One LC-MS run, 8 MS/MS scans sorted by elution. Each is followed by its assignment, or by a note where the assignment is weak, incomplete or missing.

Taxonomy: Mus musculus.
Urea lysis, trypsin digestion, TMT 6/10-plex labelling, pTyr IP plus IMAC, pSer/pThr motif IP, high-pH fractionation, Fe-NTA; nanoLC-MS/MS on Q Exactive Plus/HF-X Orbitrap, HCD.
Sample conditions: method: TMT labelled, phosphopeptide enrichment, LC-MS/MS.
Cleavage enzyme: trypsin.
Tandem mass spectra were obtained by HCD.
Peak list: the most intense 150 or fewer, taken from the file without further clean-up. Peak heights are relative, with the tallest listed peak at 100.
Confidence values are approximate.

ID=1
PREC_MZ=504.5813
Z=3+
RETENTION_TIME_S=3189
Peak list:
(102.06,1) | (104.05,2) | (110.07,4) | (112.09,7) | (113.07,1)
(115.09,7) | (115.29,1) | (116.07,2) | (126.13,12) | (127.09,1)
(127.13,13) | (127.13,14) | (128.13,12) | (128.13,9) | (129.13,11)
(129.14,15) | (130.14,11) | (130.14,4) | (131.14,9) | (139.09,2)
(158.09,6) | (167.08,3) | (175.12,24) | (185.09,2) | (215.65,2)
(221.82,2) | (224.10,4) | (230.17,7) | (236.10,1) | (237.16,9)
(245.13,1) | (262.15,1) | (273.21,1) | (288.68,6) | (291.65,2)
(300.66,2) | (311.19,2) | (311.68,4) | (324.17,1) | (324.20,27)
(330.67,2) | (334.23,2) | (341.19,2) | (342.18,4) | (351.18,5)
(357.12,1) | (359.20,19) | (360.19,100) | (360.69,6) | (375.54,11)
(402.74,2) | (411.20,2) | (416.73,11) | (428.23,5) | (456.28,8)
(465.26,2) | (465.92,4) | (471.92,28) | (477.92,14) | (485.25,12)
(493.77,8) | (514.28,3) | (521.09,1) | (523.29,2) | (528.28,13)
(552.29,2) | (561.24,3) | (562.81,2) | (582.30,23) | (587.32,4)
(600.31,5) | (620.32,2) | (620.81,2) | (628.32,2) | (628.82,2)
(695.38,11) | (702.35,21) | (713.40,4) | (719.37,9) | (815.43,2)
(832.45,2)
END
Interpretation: (+229.16)-SRMDLPGS(+79.97)PSR
Estimated probability: 0.99
Other contenders: nothing close
Molecular formula: C56[13C]4H104N18[15N]O22PS | Cleavages seen: 8 of 10 | Protein: Tau-tubulin kinase 1 (Ttbk1, Q6PCN3) | Residues: 477-487
Annotated peaks: 360.19 b4^2, 471.92 precursor-98^3, 175.12 y1, 582.30 y6-98, 702.35 b4-17, 359.20 y3, 129.14 reporter ion, 127.13 reporter ion, 528.28 b8-98^2, 127.13 reporter ion, 128.13 reporter ion, 485.25 y5-98, 126.13 reporter ion, 129.13 reporter ion, 130.14 reporter ion, 416.73 b5^2, 695.38 y7-98, 237.16 b2^2, 128.13 reporter ion, 719.37 b4, 131.14 reporter ion, 456.28 b2-17, 493.77 b7^2, 112.09 imm R-17, 230.17 whole tag, 158.09 y1-17, 360.69 b4^2 isotope, 428.23 y4-98, 351.18 b4-18^2, 587.32 b3-17, 342.18 y3-17, 130.14 reporter ion, 167.08 internal-PS-18, 341.19 y3-18, 815.43 b5-17, 465.26 b6^2, 104.05 imm M, 185.09 internal-PS, 620.32 b10-98^2, 291.65 y6-98^2, 832.45 b5, 245.13 y2-17, 262.15 y2

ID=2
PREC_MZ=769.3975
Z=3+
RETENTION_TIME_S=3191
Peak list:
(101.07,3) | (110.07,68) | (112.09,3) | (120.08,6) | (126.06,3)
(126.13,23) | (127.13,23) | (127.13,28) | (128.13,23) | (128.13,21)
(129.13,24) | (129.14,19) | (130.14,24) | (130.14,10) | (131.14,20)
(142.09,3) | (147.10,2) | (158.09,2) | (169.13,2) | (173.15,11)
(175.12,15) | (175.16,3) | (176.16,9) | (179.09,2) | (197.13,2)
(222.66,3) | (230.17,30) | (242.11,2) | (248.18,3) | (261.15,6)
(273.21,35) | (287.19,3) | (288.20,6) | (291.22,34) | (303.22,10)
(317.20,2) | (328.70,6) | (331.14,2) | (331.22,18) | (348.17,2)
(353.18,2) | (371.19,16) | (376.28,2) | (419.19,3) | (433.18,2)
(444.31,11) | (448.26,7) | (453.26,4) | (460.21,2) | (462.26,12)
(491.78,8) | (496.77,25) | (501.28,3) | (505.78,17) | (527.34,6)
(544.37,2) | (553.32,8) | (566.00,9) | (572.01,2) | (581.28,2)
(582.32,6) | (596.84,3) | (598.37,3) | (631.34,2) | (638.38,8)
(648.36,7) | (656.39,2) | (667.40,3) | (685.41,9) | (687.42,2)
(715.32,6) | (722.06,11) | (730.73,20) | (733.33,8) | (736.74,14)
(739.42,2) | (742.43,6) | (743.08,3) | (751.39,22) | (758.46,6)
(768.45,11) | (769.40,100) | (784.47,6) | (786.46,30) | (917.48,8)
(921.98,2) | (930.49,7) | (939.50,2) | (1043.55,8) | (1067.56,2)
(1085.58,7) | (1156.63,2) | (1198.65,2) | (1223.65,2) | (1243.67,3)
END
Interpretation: (+229.16)-TPVASTHSISSATT(+79.97)PDRIR
Estimated probability: 0.75
Other contenders: (+229.16)-TPVASTHS(+79.97)ISSATTPDRIR (0.05); (+229.16)-TPVASTHSIS(+79.97)SATTPDRIR (0.05); (+229.16)-TPVASTHSISSAT(+79.97)TPDRIR (0.05)
The doubt is over which residue is modified.
Protein: MAP/microtubule affinity-regulating kinase 3 (Mark3, Q03141) | Residues: 536-554
Annotated peaks (first sequence): 769.40 precursor^3, 110.07 imm H, 230.17 whole tag, 786.46 b6, 127.13 reporter ion, 496.77 b8-18^2, 130.14 reporter ion, 129.13 reporter ion, 128.13 reporter ion, 126.13 reporter ion, 127.13 reporter ion, 128.13 reporter ion, 131.14 reporter ion, 129.14 reporter ion, 331.22 b1, 505.78 b8^2, 175.12 y1, 736.74 precursor-98^3, 462.26 b7^2, 444.31 y3, 303.22 a1, 130.14 reporter ion, 685.41 b5, 638.38 y5-18, 553.32 b9-18^2, 1085.58 y10-98, 328.70 y5^2, 527.34 b3, 288.20 y2, 758.46 a6, 453.26 b7-18^2, 112.09 imm R-17, 598.37 b4, 222.66 y3^2, 667.40 b5-18, 596.84 b10-18^2, 739.42 y6-98, 1198.65 y11-98, 656.39 y5, 939.50 y18-98^2, 158.09 y1-17, 197.13 internal-PV, 169.13 internal-PV-28

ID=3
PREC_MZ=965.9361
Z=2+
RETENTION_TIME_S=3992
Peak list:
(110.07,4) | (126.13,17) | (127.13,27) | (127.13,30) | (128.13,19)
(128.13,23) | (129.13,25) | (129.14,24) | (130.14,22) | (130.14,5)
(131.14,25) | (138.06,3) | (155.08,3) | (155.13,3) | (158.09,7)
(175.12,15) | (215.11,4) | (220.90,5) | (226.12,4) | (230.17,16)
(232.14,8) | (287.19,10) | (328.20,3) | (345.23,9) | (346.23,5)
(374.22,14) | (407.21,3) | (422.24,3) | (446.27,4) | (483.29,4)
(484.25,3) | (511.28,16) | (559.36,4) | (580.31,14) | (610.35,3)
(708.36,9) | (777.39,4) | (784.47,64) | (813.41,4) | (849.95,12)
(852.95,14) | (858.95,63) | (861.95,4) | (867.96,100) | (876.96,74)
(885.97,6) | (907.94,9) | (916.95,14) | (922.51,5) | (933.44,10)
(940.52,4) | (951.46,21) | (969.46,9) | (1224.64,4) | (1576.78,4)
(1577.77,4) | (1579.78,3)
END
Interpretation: (+229.16)-GSHS(+79.97)QSSS(+79.97)PGALTLGR
Estimated probability: 0.45
Other contenders: (+229.16)-GSHSQSS(+79.97)S(+79.97)PGALTLGR (0.35); (+229.16)-GSHSQS(+79.97)SS(+79.97)PGALTLGR (0.10)
The doubt is over which residue is modified.
Protein: Synapsin-1 (Syn1, O88935) | Residues: 431-446
Annotated peaks (first sequence): 784.47 y8, 127.13 reporter ion, 127.13 reporter ion, 131.14 reporter ion, 129.13 reporter ion, 129.14 reporter ion, 128.13 reporter ion, 130.14 reporter ion, 128.13 reporter ion, 126.13 reporter ion, 230.17 whole tag, 511.28 b3, 175.12 y1, 916.95 precursor-98^2, 580.31 b4-98, 374.22 b2, 287.19 b1, 708.36 b5-98, 345.23 y3, 232.14 y2, 158.09 y1-17, 130.14 reporter ion, 483.29 a3, 940.52 y10-98, 446.27 y4, 110.07 imm H, 215.11 y2-17, 226.12 internal-PGA, 559.36 y5, 328.20 y3-17

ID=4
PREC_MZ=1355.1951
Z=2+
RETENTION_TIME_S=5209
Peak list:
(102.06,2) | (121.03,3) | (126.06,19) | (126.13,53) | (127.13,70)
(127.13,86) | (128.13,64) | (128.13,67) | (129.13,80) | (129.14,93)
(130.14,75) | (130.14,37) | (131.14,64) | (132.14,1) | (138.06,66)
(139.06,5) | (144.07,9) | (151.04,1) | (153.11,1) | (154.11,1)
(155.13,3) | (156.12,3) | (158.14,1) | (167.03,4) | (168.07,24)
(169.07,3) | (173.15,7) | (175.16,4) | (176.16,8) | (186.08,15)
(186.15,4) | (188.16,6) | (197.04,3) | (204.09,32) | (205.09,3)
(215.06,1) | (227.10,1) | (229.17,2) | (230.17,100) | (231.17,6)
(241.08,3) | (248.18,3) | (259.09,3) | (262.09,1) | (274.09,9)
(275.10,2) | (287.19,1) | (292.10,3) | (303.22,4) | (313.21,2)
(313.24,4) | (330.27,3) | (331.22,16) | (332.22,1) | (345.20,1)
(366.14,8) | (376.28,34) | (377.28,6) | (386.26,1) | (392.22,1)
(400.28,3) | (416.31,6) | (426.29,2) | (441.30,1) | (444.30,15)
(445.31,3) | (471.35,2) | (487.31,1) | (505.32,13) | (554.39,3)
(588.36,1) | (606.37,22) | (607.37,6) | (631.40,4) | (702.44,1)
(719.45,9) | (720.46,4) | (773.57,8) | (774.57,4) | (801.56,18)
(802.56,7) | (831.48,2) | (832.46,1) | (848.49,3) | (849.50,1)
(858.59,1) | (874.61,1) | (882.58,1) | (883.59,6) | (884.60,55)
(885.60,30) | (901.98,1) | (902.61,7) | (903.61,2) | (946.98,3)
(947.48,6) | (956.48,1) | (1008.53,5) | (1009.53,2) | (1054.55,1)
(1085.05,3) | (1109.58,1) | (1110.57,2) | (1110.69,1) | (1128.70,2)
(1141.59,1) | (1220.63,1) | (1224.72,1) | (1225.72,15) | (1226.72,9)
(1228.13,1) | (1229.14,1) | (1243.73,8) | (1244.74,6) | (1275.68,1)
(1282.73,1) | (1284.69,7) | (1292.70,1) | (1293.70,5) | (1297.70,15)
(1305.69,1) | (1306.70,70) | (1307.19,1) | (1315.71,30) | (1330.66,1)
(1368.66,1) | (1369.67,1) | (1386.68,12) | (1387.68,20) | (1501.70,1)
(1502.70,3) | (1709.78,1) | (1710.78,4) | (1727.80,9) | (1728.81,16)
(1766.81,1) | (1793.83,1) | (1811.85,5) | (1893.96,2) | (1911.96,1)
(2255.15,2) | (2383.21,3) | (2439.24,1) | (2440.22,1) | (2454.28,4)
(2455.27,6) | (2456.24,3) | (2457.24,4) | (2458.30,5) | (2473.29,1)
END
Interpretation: (+229.16)-TIK(+229.16)T(+79.97)PEDGGYTC(+57.02)EITEK(+229.16)
Estimated probability: 0.98
Other contenders: nothing close
Molecular formula: C106[13C]12H193N23[15N]3O41PS | Cleavages seen: 13 of 16 | Protein: Microtubule-associated protein 1B (Map1b, P14873) | Residues: 1925-1941
Annotated peaks: 230.17 whole tag, 129.14 reporter ion, 127.13 reporter ion, 129.13 reporter ion, 130.14 reporter ion, 127.13 reporter ion, 128.13 reporter ion, 131.14 reporter ion, 128.13 reporter ion, 884.60 b4-98, 126.13 reporter ion, 130.14 reporter ion, 376.28 y1, 885.60 b4-98 isotope, 606.37 y3, 801.56 b3, 331.22 b1, 1728.81 y13 isotope, 1225.72 b7-98, 444.30 b2, 505.32 y2, 1386.68 y10, 719.45 y4, 1226.72 b7-98 isotope, 1727.80 y13, 773.57 a3, 802.56 b3 isotope, 607.37 y3 isotope, 231.17 whole tag isotope, 416.31 a2, 377.28 y1 isotope, 947.48 b13-98^2 isotope, 1008.53 y6, 303.22 a1, 720.46 y4 isotope, 1710.78 y13-17, 774.57 a3 isotope, 445.31 b2 isotope, 848.49 y5, 946.98 b13-98^2, 1009.53 y6 isotope, 102.06 imm E, 426.29 b2-18, 849.50 y5 isotope, 1709.78 y13-18, 1369.67 y10-18 isotope, 1368.66 y10-18, 1305.69 b7-18, 332.22 b1 isotope, 1501.70 y11, 132.14 reporter ion isotope, 1110.69 b6-98, 1109.58 y7, 588.36 y3-18, 487.31 y2-18

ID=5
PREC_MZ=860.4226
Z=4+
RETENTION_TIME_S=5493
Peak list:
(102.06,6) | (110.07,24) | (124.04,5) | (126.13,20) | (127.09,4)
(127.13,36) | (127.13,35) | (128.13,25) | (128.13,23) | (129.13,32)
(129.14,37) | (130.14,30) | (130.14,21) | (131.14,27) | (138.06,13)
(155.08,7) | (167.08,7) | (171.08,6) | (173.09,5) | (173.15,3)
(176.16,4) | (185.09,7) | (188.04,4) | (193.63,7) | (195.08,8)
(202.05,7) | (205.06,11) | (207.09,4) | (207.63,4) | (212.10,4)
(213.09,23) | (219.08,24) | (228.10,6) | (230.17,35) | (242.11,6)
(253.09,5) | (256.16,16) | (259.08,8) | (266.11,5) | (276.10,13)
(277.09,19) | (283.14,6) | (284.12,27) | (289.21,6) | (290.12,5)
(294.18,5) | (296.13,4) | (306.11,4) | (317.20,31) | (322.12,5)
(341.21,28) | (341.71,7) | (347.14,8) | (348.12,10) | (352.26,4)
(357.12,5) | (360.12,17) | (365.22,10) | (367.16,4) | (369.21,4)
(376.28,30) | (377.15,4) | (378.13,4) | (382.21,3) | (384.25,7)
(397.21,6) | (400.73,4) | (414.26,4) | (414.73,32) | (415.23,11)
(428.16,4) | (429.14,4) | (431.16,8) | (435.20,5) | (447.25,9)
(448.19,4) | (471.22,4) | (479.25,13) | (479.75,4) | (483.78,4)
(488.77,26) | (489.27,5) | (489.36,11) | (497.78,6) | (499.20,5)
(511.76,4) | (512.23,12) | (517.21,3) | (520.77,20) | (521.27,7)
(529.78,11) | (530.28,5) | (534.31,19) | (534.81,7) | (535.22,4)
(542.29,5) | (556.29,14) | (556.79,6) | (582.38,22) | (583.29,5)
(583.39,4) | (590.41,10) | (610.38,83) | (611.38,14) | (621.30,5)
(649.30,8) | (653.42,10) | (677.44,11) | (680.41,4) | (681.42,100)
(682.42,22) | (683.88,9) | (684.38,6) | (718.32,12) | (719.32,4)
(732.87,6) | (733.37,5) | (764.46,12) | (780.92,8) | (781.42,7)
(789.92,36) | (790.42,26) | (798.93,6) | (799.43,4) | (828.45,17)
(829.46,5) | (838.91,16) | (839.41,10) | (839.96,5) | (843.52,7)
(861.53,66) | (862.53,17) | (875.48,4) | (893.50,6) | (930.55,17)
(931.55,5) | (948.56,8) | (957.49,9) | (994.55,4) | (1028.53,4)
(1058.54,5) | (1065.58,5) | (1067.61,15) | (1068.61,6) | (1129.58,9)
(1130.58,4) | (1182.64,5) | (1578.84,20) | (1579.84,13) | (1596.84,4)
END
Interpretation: (+229.16)-SPPVAM(+15.99)ETASTGM(+15.99)AAVPDALDHS(+79.97)PSSTLK(+229.16)
Estimated probability: 0.95
Other contenders: (+229.16)-SPPVAM(+15.99)ETASTGM(+15.99)AAVPDALDHSPS(+79.97)STLK(+229.16) (0.05)
The doubt is over which residue is modified.
Molecular formula: C137[13C]8H239N34[15N]2O53PS2 | Cleavages seen: 16 of 28 | Protein: Reticulon-1 (Rtn1, Q8K0T0) | Residues: 70-98
Annotated peaks (first sequence): 681.42 b5, 610.38 b4, 129.14 reporter ion, 127.13 reporter ion, 789.92 y13-98^2, 127.13 reporter ion, 230.17 whole tag, 129.13 reporter ion, 317.20 b1, 130.14 reporter ion, 376.28 y1, 284.12 internal-PDA, 131.14 reporter ion, 790.42 y13-98^2 isotope, 128.13 reporter ion, 219.08 internal-AM(+15.99), 110.07 imm H, 213.09 internal-PD, 128.13 reporter ion, 682.42 b5 isotope, 582.38 a4, 130.14 reporter ion, 126.13 reporter ion, 1578.84 y13-98, 534.31 y8-98^2, 277.09 internal-M(+15.99)E, 828.45 b6, 930.55 y7-98, 360.12 internal-M(+15.99)ET-18, 838.91 y13^2, 1067.61 y8-98, 611.38 b4 isotope, 276.10 internal-GM(+15.99)A, 1579.84 y13-98 isotope, 512.23 internal-PDALD, 489.36 y2, 677.44 y4, 205.06 internal-GM(+15.99), 348.12 internal-AM(+15.99)E, 365.22 internal-PPVA, 653.42 a5, 590.41 y3, 839.41 y13^2 isotope, 683.88 y11-98^2, 957.49 b7, 1129.58 b9, 259.08 internal-M(+15.99)E-18, 347.14 internal-GM(+15.99)AA, 649.30 internal-PDALDH, 167.08 internal-PS-18, 534.81 y8-98^2 isotope, 155.08 internal-TA-18, 185.09 internal-PS, 843.52 y6-18, 289.21 a1, 1068.61 y8-98 isotope, 397.21 internal-PDAL, 102.06 imm E, 893.50 b7-64, 684.38 y11-98^2 isotope, 732.87 y11^2, 253.09 internal-DH, 829.46 b6 isotope, 1182.64 y9-98, 733.37 y11^2 isotope, 1058.54 b8, 294.18 internal-PPV, 931.55 y7-98 isotope, 583.29 y8^2, 1065.58 b9-64, 173.09 internal-TA, 290.12 internal-M(+15.99)AA, 306.11 internal-TGM(+15.99), 1130.58 b9 isotope, 377.15 internal-TGM(+15.99)A, 414.26 b2, 994.55 b8-64, 1028.53 y7, 378.13 internal-M(+15.99)ET, 583.39 a4 isotope

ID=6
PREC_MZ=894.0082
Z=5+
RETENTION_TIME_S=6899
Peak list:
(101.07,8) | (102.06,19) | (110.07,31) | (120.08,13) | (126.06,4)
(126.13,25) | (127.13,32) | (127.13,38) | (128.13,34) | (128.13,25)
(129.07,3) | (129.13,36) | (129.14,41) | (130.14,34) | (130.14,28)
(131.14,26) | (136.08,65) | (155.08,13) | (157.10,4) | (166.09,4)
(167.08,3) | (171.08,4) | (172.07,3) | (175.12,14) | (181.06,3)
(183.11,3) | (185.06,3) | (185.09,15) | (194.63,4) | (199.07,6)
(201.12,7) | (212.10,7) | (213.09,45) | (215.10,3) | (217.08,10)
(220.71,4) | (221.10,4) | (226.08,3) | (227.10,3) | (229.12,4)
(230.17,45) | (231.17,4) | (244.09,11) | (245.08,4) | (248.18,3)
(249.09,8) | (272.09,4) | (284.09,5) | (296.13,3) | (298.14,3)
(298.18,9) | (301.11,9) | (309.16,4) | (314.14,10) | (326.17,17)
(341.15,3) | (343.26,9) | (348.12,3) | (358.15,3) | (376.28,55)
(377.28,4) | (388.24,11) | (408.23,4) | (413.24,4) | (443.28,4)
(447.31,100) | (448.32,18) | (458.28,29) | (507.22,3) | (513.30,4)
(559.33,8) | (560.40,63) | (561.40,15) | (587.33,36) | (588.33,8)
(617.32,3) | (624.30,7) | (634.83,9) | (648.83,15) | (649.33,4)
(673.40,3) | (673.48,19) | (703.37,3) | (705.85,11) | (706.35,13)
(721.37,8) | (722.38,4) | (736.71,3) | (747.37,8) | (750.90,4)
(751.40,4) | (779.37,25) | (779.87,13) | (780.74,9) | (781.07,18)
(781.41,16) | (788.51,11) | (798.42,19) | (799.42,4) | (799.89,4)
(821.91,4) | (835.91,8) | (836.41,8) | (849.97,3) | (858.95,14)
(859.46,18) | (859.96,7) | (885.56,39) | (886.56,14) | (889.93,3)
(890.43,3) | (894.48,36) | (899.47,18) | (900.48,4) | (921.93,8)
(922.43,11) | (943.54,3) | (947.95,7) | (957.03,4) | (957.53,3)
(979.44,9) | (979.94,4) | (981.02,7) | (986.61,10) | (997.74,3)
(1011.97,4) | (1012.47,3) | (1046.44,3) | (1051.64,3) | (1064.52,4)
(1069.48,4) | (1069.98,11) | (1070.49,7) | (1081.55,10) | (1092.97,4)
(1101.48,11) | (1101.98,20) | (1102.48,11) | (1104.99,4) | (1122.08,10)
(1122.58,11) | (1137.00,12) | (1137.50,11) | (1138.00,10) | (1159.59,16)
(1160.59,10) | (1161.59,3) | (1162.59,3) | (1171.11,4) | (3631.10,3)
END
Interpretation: (+229.16)-IDEPNTPYHNM(+15.99)IGDDEDAY(+79.97)SDSEGNEVM(+15.99)TPDILAK(+229.16)
Estimated probability: 0.55
Other contenders: (+229.16)-IDEPNTPYHNM(+15.99)IGDDEDAYSDS(+79.97)EGNEVM(+15.99)TPDILAK(+229.16) (0.15); (+229.16)-IDEPNTPYHNM(+15.99)IGDDEDAYS(+79.97)DSEGNEVM(+15.99)TPDILAK(+229.16) (0.15)
The doubt is over which residue is modified.
Annotated peaks (first sequence): 447.31 y2, 136.08 imm Y, 560.40 y3, 376.28 y1, 213.09 internal-PD, 230.17 whole tag, 129.14 reporter ion, 885.56 y6, 127.13 reporter ion, 587.33 b3, 129.13 reporter ion, 130.14 reporter ion, 128.13 reporter ion, 127.13 reporter ion, 110.07 imm H, 458.28 b2, 130.14 reporter ion, 131.14 reporter ion, 128.13 reporter ion, 126.13 reporter ion, 779.37 b11^2, 1101.98 b17^2 isotope, 102.06 imm E, 673.48 y4, 798.42 b5, 899.47 b6, 448.32 y2 isotope, 326.17 internal-PDI, 1159.59 b8, 185.09 internal-PD-28, 648.83 b9^2, 561.40 y3 isotope, 886.56 y6 isotope, 706.35 b10^2 isotope, 779.87 b11^2 isotope, 1137.00 b18^2, 1137.50 b18^2 isotope, 1101.48 b17^2, 788.51 y5, 244.09 internal-NE, 1102.48 b17^2 2nd isotope, 922.43 b14^2 isotope, 705.85 b10^2, 217.08 internal-SE, 986.61 y7, 1138.00 b18^2 2nd isotope, 1160.59 b8 isotope, 314.14 internal-TPD, 343.26 b1, 979.44 b15^2, 301.11 internal-EGN, 588.33 b3 isotope, 249.09 internal-M(+15.99)T, 921.93 b14^2, 559.33 a3, 836.41 b12^2 isotope, 835.91 b12^2, 201.12 internal-EV-28, 212.10 internal-PN, 199.07 internal-SE-18, 443.28 y6^2, 377.28 y1 isotope, 229.12 internal-EV, 900.48 b6 isotope, 413.24 internal-DILA, 649.33 b9^2 isotope, 221.10 internal-M(+15.99)T-28, 979.94 b15^2 isotope, 1092.97 b17-17^2, 231.17 whole tag isotope, 799.42 b5 isotope, 245.08 internal-DE, 226.08 internal-NE-18, 172.07 internal-GN, 1162.59 b8 3rd isotope, 1161.59 b8 2nd isotope, 341.15 internal-EPN, 227.10 internal-EP, 296.13 internal-TPD-18

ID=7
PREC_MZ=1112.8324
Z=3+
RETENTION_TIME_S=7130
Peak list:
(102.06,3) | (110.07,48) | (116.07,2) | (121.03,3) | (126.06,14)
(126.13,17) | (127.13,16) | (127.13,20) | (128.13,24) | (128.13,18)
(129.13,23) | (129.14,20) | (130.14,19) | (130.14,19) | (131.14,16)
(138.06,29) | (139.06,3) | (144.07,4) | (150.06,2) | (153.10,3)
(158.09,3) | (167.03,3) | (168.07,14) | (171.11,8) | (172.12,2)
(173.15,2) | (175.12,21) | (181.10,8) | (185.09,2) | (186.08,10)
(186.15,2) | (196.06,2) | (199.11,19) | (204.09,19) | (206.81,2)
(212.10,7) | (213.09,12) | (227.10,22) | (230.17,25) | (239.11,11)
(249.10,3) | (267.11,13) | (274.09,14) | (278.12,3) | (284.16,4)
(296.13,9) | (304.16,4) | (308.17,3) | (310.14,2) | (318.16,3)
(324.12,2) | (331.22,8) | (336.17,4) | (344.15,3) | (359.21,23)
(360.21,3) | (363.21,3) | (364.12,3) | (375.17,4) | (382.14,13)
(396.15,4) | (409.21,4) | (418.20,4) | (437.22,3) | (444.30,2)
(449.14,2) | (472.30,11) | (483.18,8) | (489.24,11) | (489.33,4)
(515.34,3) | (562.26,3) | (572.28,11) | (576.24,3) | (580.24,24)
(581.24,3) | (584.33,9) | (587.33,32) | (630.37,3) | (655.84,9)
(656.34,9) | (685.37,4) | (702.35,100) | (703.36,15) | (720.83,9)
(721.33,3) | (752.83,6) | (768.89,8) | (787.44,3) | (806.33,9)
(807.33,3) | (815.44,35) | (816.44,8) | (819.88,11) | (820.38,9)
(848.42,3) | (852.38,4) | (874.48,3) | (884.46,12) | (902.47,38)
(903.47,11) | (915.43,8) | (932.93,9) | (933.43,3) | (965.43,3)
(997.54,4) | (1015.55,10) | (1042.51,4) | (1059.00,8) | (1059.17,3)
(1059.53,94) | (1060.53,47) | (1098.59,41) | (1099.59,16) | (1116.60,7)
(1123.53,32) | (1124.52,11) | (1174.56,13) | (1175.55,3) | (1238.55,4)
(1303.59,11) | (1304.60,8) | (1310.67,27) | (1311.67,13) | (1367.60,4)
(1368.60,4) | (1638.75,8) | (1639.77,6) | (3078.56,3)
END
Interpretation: (+229.16)-ELDDISLT(+79.97)PDPEPTHEDPNYLM(+15.99)ANER
Estimated probability: 0.90
Other contenders: (+229.16)-ELDDISLTPDPEPT(+79.97)HEDPNYLM(+15.99)ANER (0.10)
The doubt is over which residue is modified.
Molecular formula: C136[13C]4H216N34[15N]O55PS | Cleavages seen: 15 of 25
Annotated peaks (first sequence): 702.35 b4, 1059.53 y9-64, 110.07 imm H, 1060.53 y9-64 isotope, 1098.59 b8-98, 902.47 b6, 815.44 b5, 1123.53 y9, 587.33 b3, 1310.67 b10-98, 230.17 whole tag, 580.24 internal-PTHED, 128.13 reporter ion, 359.21 b1, 129.13 reporter ion, 227.10 internal-PE, 175.12 y1, 129.14 reporter ion, 127.13 reporter ion, 130.14 reporter ion, 199.11 internal-PT, 130.14 reporter ion, 128.13 reporter ion, 126.13 reporter ion, 127.13 reporter ion, 131.14 reporter ion, 1099.59 b8-98 isotope, 703.36 b4 isotope, 1174.56 y10-64, 382.14 internal-SLT(+79.97), 267.11 internal-HE, 1311.67 b10-98 isotope, 213.09 internal-PD, 884.46 b6-18, 239.11 internal-TH, 1124.52 y9 isotope, 1303.59 y11-64, 472.30 b2, 572.28 y5-64, 489.24 y4, 903.47 b6 isotope, 1015.55 b7, 720.83 y12-64^2, 816.44 b5 isotope, 331.22 a1, 181.10 internal-PT-18, 1638.75 y14-64, 483.18 internal-THED, 1304.60 y11-64 isotope, 171.11 internal-PT-28, 212.10 internal-PN, 752.83 y12^2, 1238.55 y10, 685.37 y6-64, 304.16 y2, 1368.60 y11 isotope, 1367.60 y11, 418.20 y3, 997.54 b7-18, 336.17 internal-PTH, 375.17 internal-PNY, 721.33 y12-64^2 isotope, 249.10 internal-HE-18, 874.48 a6, 364.12 internal-SLT(+79.97)-18, 318.16 internal-PTH-18, 344.15 internal-LDD, 562.26 y9^2, 787.44 a5, 102.06 imm E, 581.24 internal-PTHED isotope, 848.42 y7-64, 360.21 b1 isotope, 278.12 internal-NY, 158.09 y1-17, 444.30 a2, 310.14 internal-PDP, 185.09 internal-PD-28

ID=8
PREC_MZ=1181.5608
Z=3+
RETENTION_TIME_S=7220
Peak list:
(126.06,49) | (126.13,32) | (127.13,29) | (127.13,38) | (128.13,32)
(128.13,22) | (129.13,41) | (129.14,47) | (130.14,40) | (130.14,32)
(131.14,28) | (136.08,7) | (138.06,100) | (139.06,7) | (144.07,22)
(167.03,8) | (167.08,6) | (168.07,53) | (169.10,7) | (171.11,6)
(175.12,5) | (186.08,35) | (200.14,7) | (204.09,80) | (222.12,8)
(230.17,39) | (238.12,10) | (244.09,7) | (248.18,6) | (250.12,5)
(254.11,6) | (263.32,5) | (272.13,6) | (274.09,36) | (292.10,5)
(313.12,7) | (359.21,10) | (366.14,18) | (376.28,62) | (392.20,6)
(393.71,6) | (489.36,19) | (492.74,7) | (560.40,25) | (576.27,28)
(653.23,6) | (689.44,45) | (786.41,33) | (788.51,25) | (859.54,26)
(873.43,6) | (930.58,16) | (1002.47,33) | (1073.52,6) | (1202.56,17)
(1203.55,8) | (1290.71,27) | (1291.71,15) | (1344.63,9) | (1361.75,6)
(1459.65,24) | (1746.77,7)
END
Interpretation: (+229.16)-EGC(+57.02)PLSEAEAADQSATS(+79.97)PAASDSAAAVEALK(+229.16)
Estimated probability: 0.70
Other contenders: (+229.16)-EGC(+57.02)PLSEAEAADQS(+79.97)ATSPAASDSAAAVEALK(+229.16) (0.15); (+229.16)-EGC(+57.02)PLSEAEAADQSAT(+79.97)SPAASDSAAAVEALK(+229.16) (0.10)
The doubt is over which residue is modified.
Protein: Protein kintoun (Dnaaf2, Q8BPI1) | Residues: 665-695
Annotated peaks (first sequence): 376.28 y1, 129.14 reporter ion, 689.44 y4, 129.13 reporter ion, 130.14 reporter ion, 230.17 whole tag, 127.13 reporter ion, 1002.47 b7, 786.41 b5, 128.13 reporter ion, 130.14 reporter ion, 126.13 reporter ion, 127.13 reporter ion, 131.14 reporter ion, 576.27 b3, 1290.71 y11, 859.54 y6, 788.51 y5, 560.40 y3, 1459.65 b12, 128.13 reporter ion, 489.36 y2, 1202.56 b9, 930.58 y7, 1291.71 y11 isotope, 359.21 b1, 1344.63 b11, 1203.55 b9 isotope, 244.09 internal-DQ, 169.10 internal-PA, 254.11 internal-AEA-18, 171.11 internal-AV, 1361.75 y12, 873.43 b6, 272.13 internal-AEA